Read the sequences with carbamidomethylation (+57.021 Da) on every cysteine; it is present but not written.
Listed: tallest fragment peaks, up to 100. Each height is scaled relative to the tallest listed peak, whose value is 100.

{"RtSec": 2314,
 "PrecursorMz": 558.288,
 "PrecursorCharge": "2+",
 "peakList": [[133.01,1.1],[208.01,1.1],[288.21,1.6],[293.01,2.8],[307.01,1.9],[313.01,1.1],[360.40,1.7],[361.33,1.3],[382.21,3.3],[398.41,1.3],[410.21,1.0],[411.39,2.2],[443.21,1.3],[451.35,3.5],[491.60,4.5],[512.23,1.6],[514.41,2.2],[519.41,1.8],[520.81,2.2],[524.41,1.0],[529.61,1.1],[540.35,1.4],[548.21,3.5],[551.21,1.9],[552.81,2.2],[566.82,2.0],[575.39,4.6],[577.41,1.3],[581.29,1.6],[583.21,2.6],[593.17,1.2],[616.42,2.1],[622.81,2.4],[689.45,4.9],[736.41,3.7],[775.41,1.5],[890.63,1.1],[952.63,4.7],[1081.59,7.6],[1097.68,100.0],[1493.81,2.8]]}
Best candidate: QPSGGPTMNVK - good
Monoisotopic mass: 1114.5441 Da; Backbone bonds with an ion: 4 of 10; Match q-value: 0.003; From protein: Formate--tetrahydrofolate ligase (fhs, A0A975GHH4); Taxon: Desulfonema limicola; Neutral mass: 1114.561 Da
Fragment ions: 689.45 y6, 952.63 b10-NH3, 575.39 y5-NH3, 491.60 y4, 360.40 y3, 524.41 b6

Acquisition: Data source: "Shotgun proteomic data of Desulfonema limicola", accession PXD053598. The sample originates from Desulfonema limicola str. Jadebusen. Proteogenomic study of substrate-dependent catabolic and regulatory networks in the sulfate-reducing family Desulfobacteraceae. This dataset covers shotgun proteomes (soluble fraction) of Desulfonema limicola grown anaerobically with different organic substrates, here butyrate and a fatty acid mix, in biological replicates. The sample: strain: Jadebusen; material: cells; extract: whole-cell urea/thiourea lysate, tryptic in-solution digest (shotgun). Digestion of the proteins employed trypsin. Acquired on Bruker Daltonics amaZon series. Fragment tolerance: 0.5 m/z.